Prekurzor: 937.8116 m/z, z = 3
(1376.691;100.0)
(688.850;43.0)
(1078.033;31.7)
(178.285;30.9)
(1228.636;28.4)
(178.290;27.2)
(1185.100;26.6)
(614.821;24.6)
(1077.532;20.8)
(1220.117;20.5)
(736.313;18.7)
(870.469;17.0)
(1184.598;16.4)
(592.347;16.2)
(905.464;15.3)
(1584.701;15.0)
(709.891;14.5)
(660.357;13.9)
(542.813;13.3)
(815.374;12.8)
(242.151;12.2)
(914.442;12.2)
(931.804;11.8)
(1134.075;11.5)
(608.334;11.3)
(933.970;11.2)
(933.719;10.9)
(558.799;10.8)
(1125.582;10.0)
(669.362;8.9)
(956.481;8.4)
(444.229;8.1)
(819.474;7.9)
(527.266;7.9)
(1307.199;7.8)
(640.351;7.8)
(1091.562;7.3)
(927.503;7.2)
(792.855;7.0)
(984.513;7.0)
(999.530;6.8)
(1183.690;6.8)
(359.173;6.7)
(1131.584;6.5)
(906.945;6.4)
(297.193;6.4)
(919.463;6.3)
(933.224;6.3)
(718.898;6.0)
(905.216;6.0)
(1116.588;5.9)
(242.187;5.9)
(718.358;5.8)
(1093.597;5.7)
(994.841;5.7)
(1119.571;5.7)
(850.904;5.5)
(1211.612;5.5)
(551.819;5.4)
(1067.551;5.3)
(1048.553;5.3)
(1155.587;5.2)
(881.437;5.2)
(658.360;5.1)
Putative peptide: LGAMATINQVIDQETAQLVAE[Methyl]EMGHK (confidence 0.20); LGAMATINQVIDQETAQLVAEE[Methyl]MGHK (confidence 0.20)
Observed mass: 2810.413 Da
Peak identities for the leading candidate:
| m/z | ion |
|---|---|
| 815.374 | y7 |
| 914.442 | y8 |
| 1155.587 | y10 |
| 906.945 | y16++ |
| 956.481 | y17++ |
| 1077.532 | y19++ |
| 1134.075 | y20++ |
| 1184.598 | y21++ |
| 1220.117 | y22++ |
| 242.151 | b3 |
| 444.229 | b5 |
| 658.360 | b7 |
| 999.530 | b10 |
| 1211.612 | y22-NH3++ |
| 527.266 | b6-H2O |
| 640.351 | b7-H2O |
| 931.804 | p-H2O+++ |
| 1078.033 | y19++ isotope |
| 1185.100 | y21++ isotope |

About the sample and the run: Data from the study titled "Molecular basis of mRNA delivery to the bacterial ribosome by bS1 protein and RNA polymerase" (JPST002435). Biological source: Escherichia coli. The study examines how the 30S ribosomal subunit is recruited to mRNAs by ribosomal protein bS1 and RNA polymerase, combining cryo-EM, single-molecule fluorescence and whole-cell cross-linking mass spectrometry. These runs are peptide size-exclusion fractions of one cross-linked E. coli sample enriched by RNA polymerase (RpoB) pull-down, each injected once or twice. Whole-cell cross-linking of E. coli, RpoB pull-down, digestion, peptide size-exclusion chromatography fractionation; LC-MS/MS on Orbitrap Fusion Lumos. Conditions of this sample: fraction: peptide SEC fraction 6. Digestion: trypsin. Spectra from Orbitrap Fusion Lumos, fragmentation method HCD.